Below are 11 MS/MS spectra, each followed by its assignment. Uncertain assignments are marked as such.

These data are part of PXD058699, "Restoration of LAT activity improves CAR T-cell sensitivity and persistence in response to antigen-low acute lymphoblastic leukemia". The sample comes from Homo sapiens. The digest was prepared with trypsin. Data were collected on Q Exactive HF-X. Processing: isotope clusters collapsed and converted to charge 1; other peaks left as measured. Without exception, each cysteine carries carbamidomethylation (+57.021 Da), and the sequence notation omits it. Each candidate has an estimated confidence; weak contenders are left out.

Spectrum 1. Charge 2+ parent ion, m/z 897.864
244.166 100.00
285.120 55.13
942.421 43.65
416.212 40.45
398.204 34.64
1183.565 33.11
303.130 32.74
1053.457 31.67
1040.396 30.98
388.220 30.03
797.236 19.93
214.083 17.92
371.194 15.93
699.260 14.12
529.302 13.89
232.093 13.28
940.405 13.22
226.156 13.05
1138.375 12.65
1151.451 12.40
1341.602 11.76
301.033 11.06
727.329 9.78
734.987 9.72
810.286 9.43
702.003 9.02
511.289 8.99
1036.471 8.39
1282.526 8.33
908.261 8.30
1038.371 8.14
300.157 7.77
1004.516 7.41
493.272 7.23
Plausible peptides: {"SGSALLQS[Phospho]QSS[Phospho]TEDPK": 0.15, "SGSALLQS[Phospho]QSST[Phospho]EDPK": 0.15, "SGSALLQS[Phospho]QS[Phospho]STEDPK": 0.15, "SGSALLQSQS[Phospho]S[Phospho]TEDPK": 0.15, "something else": 0.40}
Positional isomers that this scan does not fully resolve.
Ions assigned (first sequence): b3-H2O+ at 214.083 | y2-H2O+ at 226.156 | b3+ at 232.093 | y2+ at 244.166 | b4-H2O+ at 285.120 | b4+ at 303.130 | a5+ at 388.220 | b5-H2O+ at 398.204 | b5+ at 416.212 | b6-H2O+ at 511.289 | b6+ at 529.302 | y9-H3PO4+ at 1040.396 | y9+ at 1138.375

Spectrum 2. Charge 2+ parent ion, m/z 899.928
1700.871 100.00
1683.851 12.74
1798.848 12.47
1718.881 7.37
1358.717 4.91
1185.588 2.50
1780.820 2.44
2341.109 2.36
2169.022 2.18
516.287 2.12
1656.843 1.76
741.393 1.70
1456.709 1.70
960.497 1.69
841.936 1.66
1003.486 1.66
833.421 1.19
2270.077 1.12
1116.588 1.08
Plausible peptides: {"NLDIERPT[Phospho]YTNLNR": 0.45, "NLDIERPTYT[Phospho]NLNR": 0.45}
Positional isomers that this scan does not fully resolve.
Ions assigned (first sequence): y4+ at 516.287 | b6+ at 741.393 | y8-H3PO4+ at 960.497 | y9-H3PO4+ at 1116.588 | b10-H3PO4+ at 1185.588 | y11-H3PO4+ at 1358.717 | y11+ at 1456.709 | p+ at 1798.848

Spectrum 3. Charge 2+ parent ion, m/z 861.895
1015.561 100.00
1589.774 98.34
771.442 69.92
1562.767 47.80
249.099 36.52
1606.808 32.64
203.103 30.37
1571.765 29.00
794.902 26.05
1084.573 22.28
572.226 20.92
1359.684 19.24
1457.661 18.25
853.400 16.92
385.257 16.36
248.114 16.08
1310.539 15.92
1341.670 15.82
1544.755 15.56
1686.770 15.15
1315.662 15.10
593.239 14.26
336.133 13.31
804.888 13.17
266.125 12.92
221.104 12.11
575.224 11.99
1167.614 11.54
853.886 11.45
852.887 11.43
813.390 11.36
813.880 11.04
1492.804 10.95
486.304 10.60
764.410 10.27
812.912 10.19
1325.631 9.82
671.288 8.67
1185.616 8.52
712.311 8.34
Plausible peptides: {"QHSSTS[Phospho]PFPTSTPLR": 0.90}
Molecular formula: C71H112N21O27P | Monoisotopic mass: 1721.7774 Da | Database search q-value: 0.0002
Ions assigned: b2-H2O+ at 248.114 | b2-NH3+ at 249.099 | b2+ at 266.125 | b3-NH3+ at 336.133 | y3+ at 385.257 | y4+ at 486.304 | y7+ at 771.442 | p-H3PO4++ at 812.912 | p-H2O++ at 852.887 | y9+ at 1015.561 | y10-H3PO4+ at 1084.573 | y13-H3PO4+ at 1359.684 | y13+ at 1457.661

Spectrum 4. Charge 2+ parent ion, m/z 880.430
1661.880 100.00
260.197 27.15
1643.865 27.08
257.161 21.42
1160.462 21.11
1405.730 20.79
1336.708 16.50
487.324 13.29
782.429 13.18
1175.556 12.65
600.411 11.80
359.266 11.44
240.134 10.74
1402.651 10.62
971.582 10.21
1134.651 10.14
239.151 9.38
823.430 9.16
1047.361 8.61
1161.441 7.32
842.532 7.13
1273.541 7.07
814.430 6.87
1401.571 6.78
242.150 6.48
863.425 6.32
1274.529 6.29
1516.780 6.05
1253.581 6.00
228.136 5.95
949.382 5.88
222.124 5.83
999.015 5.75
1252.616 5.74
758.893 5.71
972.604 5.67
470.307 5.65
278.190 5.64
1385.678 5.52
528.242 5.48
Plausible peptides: {"KQS[Phospho]SDYEELIQVLK": 0.80, "KQSS[Phospho]DYEELIQVLK": 0.20}
Positional isomers that this scan does not fully resolve.
Ions assigned (first sequence): internal QV at 228.136 | b2-H2O+ at 239.151 | b2-NH3+ at 240.134 | internal IQ at 242.150 | b2+ at 257.161 | y2+ at 260.197 | y3+ at 359.266 | y4+ at 487.324 | b5-H3PO4+ at 528.242 | y5+ at 600.411 | y7+ at 842.532 | b8-H3PO4+ at 949.382 | y8+ at 971.582 | b8+ at 1047.361 | y9+ at 1134.651 | b9+ at 1160.462 | b10-H3PO4+ at 1175.556 | b10+ at 1273.541 | y11+ at 1336.708 | b11+ at 1401.571 | y12-H3PO4+ at 1405.730

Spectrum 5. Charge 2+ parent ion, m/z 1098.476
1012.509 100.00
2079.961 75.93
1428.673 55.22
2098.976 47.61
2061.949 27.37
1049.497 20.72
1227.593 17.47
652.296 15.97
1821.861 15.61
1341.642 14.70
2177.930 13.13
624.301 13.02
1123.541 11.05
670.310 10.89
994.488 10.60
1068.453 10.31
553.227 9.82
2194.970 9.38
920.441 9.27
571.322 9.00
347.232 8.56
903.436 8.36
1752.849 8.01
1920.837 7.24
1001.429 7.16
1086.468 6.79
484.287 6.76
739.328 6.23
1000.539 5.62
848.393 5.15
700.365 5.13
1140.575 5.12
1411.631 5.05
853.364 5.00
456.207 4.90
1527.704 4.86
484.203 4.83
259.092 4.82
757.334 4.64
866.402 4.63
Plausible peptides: {"EES[Phospho]GVSVSNSQPTNESHSIK": 0.50, "EESGVS[Phospho]VSNSQPTNESHSIK": 0.45}
Positional isomers that this scan does not fully resolve.
Ions assigned (first sequence): b2+ at 259.092 | y3+ at 347.232 | b5-H3PO4+ at 484.203 | y4+ at 484.287 | y5+ at 571.322 | b7-H3PO4+ at 670.310 | y6+ at 700.365 | b8-H3PO4+ at 757.334 | y18-H3PO4++ at 920.441 | y9-H2O+ at 994.488 | y9+ at 1012.509 | p-H3PO4++ at 1049.497 | b11-H3PO4+ at 1086.468 | y10-NH3+ at 1123.541 | y10+ at 1140.575 | y11+ at 1227.593 | y12+ at 1341.642 | y13-NH3+ at 1411.631 | y13+ at 1428.673 | y17-H2O+ at 1752.849 | y18-NH3+ at 1920.837

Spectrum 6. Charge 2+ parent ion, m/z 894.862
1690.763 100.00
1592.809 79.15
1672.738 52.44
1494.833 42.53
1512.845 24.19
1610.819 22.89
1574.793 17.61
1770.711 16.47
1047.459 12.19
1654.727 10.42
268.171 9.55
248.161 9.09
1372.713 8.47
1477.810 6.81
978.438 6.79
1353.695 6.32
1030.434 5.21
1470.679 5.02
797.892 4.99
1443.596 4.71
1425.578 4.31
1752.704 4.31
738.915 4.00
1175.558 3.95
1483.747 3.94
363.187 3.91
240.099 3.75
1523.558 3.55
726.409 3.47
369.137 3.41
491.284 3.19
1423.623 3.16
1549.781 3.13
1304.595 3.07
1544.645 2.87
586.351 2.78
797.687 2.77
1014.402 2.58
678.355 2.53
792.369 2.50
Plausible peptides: {"EQEEKS[Phospho]GEDGEKDTK": 0.90}
Molecular formula: C67H110N19O36P | Monoisotopic mass: 1787.7098 Da | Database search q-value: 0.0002
Ions assigned: b2-H2O+ at 240.099 | y2+ at 248.161 | y3+ at 363.187 | b3-H2O+ at 369.137 | y4+ at 491.284 | y7+ at 792.369 | y9+ at 978.438 | b9-H3PO4+ at 1014.402 | y10-H3PO4+ at 1047.459 | y11-H3PO4+ at 1175.558 | y12-H3PO4+ at 1304.595 | b13-H3PO4+ at 1443.596 | b13-H2O+ at 1523.558 | b14-H3PO4+ at 1544.645

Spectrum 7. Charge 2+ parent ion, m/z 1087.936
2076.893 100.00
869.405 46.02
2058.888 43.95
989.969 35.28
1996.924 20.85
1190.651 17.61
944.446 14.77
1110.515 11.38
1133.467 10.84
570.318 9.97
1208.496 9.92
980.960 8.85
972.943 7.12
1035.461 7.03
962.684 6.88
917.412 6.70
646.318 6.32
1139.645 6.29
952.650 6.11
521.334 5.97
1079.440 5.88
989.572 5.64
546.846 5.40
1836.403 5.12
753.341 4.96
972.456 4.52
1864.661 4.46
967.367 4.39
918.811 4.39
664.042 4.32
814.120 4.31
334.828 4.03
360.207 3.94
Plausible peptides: {"WGSQGNRT[Phospho]PS[Phospho]PNSNEQQK": 0.40, "WGS[Phospho]QGNRTPS[Phospho]PNSNEQQK": 0.20, "something else": 0.40}
Positional isomers that this scan does not fully resolve.
Ions assigned (first sequence): y5+ at 646.318 | b8-H3PO4+ at 869.405 | y16-H3PO4++ at 917.412 | y8+ at 944.446 | b8+ at 967.367 | p-NH3++ at 1079.440 | y10-H3PO4+ at 1110.515 | b10-H3PO4+ at 1133.467 | y10+ at 1208.496

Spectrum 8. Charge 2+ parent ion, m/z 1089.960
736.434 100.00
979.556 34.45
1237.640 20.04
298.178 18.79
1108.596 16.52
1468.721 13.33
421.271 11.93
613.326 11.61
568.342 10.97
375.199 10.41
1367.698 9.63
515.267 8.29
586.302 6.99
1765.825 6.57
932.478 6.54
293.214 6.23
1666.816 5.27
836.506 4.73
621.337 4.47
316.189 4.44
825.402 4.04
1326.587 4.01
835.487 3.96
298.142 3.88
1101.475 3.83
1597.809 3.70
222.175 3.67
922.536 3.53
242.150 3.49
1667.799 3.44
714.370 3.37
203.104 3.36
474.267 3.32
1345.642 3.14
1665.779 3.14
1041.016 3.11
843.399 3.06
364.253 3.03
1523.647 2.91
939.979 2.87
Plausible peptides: {"LGLQEGSNNS[Phospho]S[Phospho]PVDFVNNK": 0.25, "LGLQEGS[Phospho]NNSS[Phospho]PVDFVNNK": 0.25, "LGLQEGS[Phospho]NNS[Phospho]SPVDFVNNK": 0.05, "something else": 0.45}
Positional isomers that this scan does not fully resolve.
Ions assigned (first sequence): y3+ at 375.199 | y4+ at 474.267 | y5+ at 621.337 | y8+ at 932.478

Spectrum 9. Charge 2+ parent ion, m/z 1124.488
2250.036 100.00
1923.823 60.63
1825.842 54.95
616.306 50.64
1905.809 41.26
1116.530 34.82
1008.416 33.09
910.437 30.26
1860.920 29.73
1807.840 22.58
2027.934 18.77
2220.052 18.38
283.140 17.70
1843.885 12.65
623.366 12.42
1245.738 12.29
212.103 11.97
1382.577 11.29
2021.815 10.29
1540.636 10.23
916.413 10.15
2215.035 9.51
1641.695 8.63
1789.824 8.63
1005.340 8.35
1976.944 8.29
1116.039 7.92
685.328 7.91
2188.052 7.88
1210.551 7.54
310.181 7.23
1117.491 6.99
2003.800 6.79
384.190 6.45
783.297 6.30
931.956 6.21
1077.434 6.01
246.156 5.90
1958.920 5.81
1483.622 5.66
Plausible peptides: {"LIPNATGTGTFS[Phospho]PGAS[Phospho]PGSEAR": 0.85, "something else": 0.15}
Molecular formula: C89H144N26O38P2 | Monoisotopic mass: 2246.9610 Da | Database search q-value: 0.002
Ions assigned: y2+ at 246.156 | internal PNA at 283.140 | internal PNAT at 384.190 | y6+ at 616.306 | y7-H3PO4+ at 685.328 | y7+ at 783.297 | y10-H3PO4+ at 910.437 | y10+ at 1008.416 | y11-H3PO4+ at 1077.434 | y14-H3PO4+ at 1382.577 | y15-H3PO4+ at 1483.622 | y16-H3PO4+ at 1540.636 | y17-H3PO4+ at 1641.695 | y20-H3PO4+ at 1923.823 | y20-H2O+ at 2003.800 | y20+ at 2021.815

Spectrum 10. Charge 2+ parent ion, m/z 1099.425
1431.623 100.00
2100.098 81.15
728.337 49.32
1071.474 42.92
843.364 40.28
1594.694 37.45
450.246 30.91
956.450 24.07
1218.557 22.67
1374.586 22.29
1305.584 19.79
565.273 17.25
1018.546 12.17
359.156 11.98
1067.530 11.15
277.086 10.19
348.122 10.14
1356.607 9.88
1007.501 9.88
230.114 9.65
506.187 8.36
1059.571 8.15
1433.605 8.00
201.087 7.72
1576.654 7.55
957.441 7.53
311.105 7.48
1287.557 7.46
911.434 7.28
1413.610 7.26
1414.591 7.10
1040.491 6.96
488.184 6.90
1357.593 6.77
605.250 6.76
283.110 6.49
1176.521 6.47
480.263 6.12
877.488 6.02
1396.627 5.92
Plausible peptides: {"SAAEM[Oxidation]YGS[Phospho]SFDLDYDFQR": 0.95, "SAAEM[Oxidation]YGSS[Phospho]FDLDYDFQR": 0.05}
Positional isomers that this scan does not fully resolve.
Molecular formula: C92H129N22O37PS | Monoisotopic mass: 2196.8347 Da | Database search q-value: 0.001
Ions assigned (first sequence): internal AE at 201.087 | b3+ at 230.114 | internal EM[Oxidation] at 277.086 | internal M[Oxidation]Y-CO at 283.110 | internal M[Oxidation]Y at 311.105 | internal AEM[Oxidation] at 348.122 | b4+ at 359.156 | y3+ at 450.246 | b5-H2O+ at 488.184 | b5+ at 506.187 | y4+ at 565.273 | y5+ at 728.337 | y6+ at 843.364 | y7+ at 956.450 | y8+ at 1071.474 | y10-H2O+ at 1287.557 | y10+ at 1305.584 | y11-H3PO4+ at 1374.586 | y12-H3PO4+ at 1431.623 | y13-H3PO4+ at 1594.694

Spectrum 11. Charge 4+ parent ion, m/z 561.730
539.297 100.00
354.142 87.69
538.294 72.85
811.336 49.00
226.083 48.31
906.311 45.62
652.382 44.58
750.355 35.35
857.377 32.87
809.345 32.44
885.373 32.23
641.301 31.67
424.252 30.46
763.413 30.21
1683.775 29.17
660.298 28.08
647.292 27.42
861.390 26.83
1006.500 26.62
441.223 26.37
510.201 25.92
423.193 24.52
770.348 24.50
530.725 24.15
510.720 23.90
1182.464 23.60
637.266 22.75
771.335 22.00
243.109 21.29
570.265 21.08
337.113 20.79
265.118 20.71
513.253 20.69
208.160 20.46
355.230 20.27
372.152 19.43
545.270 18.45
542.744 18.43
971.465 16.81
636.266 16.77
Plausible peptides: {"RDSS[Phospho]HNELYYEEAEHER": 0.45, "RDS[Phospho]SHNELYYEEAEHER": 0.40}
Positional isomers that this scan does not fully resolve.
Ions assigned (first sequence): y3+ at 441.223 | b8++ at 510.201 | b9-H3PO4++ at 542.744 | y4+ at 570.265 | y5+ at 641.301 | y6+ at 770.348 | b7+ at 906.311 | b9+ at 1182.464